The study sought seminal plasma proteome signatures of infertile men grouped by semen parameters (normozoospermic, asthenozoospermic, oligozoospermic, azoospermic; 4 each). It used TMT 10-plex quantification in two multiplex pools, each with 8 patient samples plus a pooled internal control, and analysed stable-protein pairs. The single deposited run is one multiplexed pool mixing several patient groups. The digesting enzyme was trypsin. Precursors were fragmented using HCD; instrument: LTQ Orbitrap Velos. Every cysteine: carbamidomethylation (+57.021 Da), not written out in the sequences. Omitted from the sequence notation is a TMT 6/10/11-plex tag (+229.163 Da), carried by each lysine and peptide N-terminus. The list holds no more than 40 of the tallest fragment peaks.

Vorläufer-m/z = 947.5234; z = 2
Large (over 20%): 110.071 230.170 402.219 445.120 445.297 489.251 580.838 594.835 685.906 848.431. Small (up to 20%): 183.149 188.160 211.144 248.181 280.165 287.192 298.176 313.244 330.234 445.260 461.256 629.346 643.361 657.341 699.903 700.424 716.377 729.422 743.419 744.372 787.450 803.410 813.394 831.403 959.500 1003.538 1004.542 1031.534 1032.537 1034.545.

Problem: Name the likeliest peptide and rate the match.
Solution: GDSPASSKPISINY [very high, 99%]

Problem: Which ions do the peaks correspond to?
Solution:
whole tag 230.17
b2 402.22
b8^2 594.84
b3 489.25
a3 461.26
b6 744.37
b7 831.40
b5 657.34
internal PIS 298.18
b11^2 743.42
a5 629.35
a7 803.41
b10^2 699.90
b1 287.19
a6 716.38
internal PASSK 700.42
b9^2 643.36
b7-H2O 813.39
internal PIS-H2O 280.17

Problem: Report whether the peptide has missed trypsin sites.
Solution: None.